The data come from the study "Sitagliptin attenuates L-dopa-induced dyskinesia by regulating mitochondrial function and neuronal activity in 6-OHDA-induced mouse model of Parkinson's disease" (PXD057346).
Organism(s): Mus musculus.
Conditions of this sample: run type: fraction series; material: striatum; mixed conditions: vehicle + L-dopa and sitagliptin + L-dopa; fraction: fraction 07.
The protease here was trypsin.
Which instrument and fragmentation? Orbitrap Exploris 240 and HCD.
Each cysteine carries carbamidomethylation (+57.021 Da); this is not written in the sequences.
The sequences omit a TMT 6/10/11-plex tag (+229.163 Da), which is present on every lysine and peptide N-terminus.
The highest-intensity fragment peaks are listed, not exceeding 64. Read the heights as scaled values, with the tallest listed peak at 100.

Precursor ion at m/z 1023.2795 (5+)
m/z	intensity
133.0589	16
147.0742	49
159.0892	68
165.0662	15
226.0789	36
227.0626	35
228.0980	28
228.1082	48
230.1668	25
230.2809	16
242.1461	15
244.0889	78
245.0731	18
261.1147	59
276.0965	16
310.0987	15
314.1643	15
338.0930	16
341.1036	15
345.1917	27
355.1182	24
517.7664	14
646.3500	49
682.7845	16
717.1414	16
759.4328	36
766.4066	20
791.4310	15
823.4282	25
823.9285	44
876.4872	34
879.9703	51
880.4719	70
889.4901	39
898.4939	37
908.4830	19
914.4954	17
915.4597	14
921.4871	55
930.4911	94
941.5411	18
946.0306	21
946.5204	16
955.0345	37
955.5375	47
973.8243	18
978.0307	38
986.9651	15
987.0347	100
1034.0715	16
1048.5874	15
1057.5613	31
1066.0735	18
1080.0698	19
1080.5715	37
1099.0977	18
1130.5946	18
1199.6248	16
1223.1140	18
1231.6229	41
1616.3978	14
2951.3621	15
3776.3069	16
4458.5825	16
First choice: DSTLIM(+15.99)QLLRDNLTLWTSDM(+15.99)QGDGEEQNKEALQDVEDENQ
Estimated confidence: 0.90
PTMs: oxidation on M6 and oxidation on M20; Elemental formula: C207[13C]8H345N55[15N]2O82S2; Theoretical neutral mass: 5111.4229 Da; Precursor error: -12.1 ppm; Explained intensity: 58%; Backbone bonds with an ion: 13 of 39; Protein: 14-3-3 protein epsilon (Ywhae, P62259); Residues: 216-255; Species: Mus musculus; Stretches of unproven order: S2-L4, M6-D11, S18-D19, M20-E38
Fragment annotation: 147.0742 = y1, 159.0892 = W immonium, 227.0626 = internal ED-H2O, 230.1668 = tag ion, 242.1461 = internal QL, 244.0889 = y2-NH3, 245.0731 = internal ED, 261.1147 = y2, 276.0965 = internal M(+15.99)Q, 314.1643 = internal EAL, 345.1917 = b1, 646.3500 = b4, 759.4328 = b5, 766.4066 = b11^2, 823.4282 = b12^2, 823.9285 = b12^2 13C, 879.9703 = b13^2, 880.4719 = b13^2 13C, 921.4871 = b14-H2O^2, 930.4911 = b14^2, 978.0307 = b15-H2O^2, 987.0347 = b15^2, 1080.0698 = b16^2, 1080.5715 = b16^2 13C, 1130.5946 = b17^2, 1223.1140 = b19-NH3^2, 1231.6229 = b19^2